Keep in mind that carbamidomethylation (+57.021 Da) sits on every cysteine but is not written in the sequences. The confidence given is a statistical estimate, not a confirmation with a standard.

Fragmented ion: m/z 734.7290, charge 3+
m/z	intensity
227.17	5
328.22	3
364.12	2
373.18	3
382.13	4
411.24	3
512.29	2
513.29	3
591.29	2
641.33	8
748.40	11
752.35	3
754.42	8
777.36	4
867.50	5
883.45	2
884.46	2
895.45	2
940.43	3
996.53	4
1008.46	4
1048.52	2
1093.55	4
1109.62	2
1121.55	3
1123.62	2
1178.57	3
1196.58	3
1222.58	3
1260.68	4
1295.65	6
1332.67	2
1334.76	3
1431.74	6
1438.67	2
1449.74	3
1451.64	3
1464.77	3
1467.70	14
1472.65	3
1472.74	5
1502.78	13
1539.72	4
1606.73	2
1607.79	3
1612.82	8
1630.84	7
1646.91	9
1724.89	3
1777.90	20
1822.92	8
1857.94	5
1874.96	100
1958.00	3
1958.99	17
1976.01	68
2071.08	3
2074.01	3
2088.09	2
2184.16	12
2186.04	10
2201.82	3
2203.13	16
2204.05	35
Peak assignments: 227.17 (b2), 328.22 (b3), 373.18 (internal PFQ), 411.24 (y3), 512.29 (y4), 641.33 (y5), 754.42 (y6), 867.50 (y7), 1123.62 (y10), 1260.68 (y11), 1431.74 (b14-NH3), 1502.78 (y14), 1612.82 (y15-H2O), 1630.84 (y15), 1777.90 (y16), 1857.94 (y17-NH3), 1874.96 (y17), 1958.00 (y18-H2O), 1958.99 (y18-NH3), 1976.01 (y18), 2071.08 (y19-H2O)
Candidate: ILTPFQGQGHGAQLLETVHR (very strong)
PTMs: none
Elemental formula: C98H156N30O28
Calculated monoisotopic mass: 2201.1705 Da
Backbone bonds with an ion: 12 of 19
Source protein: Histone acetyltransferase type B catalytic subunit (Hat1, Q8BY71)
Protein's organism: Mus musculus
Termini: one end was not made by the enzyme

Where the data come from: The sample originates from Mus musculus. Sample conditions: treatment: proximity-dependent biotinylation of Lima1 interactors; extract: anti-biotin antibody enrichment of biotinylated peptides. Proteolysis was carried out with trypsin. Acquisition instrument: timsTOF Pro. Fragment m/z values are singly charged equivalents where a charge could be assigned, and as recorded otherwise.